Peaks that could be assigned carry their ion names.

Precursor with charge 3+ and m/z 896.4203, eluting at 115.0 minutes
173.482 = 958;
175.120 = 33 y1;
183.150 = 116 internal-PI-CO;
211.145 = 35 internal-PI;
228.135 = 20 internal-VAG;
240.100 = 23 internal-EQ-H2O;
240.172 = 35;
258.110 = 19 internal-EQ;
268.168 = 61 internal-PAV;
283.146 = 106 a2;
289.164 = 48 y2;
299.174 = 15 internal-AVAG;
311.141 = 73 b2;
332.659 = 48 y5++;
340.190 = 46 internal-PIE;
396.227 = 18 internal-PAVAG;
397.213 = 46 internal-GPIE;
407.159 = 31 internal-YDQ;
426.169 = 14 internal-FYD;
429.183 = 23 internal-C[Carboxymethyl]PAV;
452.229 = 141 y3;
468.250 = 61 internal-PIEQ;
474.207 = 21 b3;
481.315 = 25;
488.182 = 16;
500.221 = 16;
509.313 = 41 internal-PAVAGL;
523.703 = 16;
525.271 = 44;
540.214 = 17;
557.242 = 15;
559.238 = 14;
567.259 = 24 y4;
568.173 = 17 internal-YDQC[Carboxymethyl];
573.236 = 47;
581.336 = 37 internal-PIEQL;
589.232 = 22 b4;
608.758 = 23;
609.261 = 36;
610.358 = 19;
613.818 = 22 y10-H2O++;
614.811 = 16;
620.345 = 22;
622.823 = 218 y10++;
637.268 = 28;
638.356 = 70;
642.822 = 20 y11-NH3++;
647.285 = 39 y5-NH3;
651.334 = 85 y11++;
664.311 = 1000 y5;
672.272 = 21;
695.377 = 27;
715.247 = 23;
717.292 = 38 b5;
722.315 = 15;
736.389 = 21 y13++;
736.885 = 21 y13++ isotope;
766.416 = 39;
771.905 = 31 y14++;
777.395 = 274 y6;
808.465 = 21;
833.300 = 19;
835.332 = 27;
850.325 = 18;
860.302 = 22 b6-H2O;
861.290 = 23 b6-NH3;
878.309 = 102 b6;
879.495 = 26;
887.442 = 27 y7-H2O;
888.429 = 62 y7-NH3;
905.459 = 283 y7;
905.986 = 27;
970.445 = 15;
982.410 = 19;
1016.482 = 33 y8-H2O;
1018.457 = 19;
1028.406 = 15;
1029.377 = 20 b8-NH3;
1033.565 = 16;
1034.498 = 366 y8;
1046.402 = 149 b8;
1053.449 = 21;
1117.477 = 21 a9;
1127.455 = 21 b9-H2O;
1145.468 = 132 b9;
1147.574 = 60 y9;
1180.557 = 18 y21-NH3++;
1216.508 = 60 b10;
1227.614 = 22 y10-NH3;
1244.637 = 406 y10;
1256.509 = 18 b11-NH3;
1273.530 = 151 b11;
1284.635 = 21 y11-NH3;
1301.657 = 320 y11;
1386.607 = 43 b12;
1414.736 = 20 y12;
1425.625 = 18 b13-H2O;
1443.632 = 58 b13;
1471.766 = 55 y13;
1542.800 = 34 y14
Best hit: YFYDQC[Carboxymethyl]PAVAGLGPIEQLPDYNR
Reliability: 0.99
Modifications: carboxymethylation on C6 | Elemental formula: C122H175N29O38S | Precursor error: +0.6 ppm | Intensity explained: 75% | Bond coverage: 20 of 22 | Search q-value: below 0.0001 | Protein match: Cytochrome b-c1 complex subunit 1, mitochondrial (UQCRC1, A0A4X1T0P2) | Organism: Sus scrofa | Residues the ladder does not order: Y1-F2, P7-A8

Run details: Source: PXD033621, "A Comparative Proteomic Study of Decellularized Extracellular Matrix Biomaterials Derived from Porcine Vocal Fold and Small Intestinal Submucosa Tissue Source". The sample under study is from Sus scrofa. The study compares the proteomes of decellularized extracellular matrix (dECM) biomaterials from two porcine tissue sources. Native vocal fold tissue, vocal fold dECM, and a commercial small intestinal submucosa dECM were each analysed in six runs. Sample conditions: material: vocal fold; treatment: decellularized. Proteolysis: trypsin. What were the spectra measured on? Orbitrap Fusion.